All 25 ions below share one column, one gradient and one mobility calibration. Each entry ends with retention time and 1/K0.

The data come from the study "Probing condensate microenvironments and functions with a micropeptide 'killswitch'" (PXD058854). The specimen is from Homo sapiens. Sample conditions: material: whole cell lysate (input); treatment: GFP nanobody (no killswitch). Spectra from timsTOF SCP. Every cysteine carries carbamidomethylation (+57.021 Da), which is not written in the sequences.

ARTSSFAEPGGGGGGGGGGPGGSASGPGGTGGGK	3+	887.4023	16.0	0.973
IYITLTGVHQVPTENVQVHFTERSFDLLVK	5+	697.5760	50.5	0.916
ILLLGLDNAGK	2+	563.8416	43.5	0.912
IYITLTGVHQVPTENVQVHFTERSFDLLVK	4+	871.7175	50.5	1.050
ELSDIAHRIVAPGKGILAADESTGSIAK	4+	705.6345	40.6	0.995
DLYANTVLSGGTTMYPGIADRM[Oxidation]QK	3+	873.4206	41.6	1.090
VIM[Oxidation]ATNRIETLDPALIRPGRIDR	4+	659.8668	40.0	0.924
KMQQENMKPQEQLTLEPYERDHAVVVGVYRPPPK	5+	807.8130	33.2	1.043
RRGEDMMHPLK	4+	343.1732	14.7	0.691
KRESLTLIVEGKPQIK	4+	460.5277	27.8	0.816
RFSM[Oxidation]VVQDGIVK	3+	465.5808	32.5	0.754
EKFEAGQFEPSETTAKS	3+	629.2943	24.1	0.819
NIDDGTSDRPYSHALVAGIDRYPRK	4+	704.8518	27.8	0.954
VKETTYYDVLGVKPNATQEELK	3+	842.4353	35.0	0.982
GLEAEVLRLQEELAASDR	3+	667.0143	51.7	0.906
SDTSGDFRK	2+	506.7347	27.6	0.817
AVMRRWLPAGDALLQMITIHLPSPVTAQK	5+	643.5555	60.9	0.909
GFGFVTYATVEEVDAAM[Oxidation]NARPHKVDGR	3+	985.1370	48.5	1.108
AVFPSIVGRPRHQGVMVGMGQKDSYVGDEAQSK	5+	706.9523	32.7	0.964
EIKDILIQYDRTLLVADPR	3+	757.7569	48.9	0.988
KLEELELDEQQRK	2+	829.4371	21.0	1.090
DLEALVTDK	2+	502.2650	37.0	0.841
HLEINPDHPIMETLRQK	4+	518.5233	30.0	0.845
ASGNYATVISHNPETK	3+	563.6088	20.4	0.845
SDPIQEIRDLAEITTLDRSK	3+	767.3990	53.0	0.990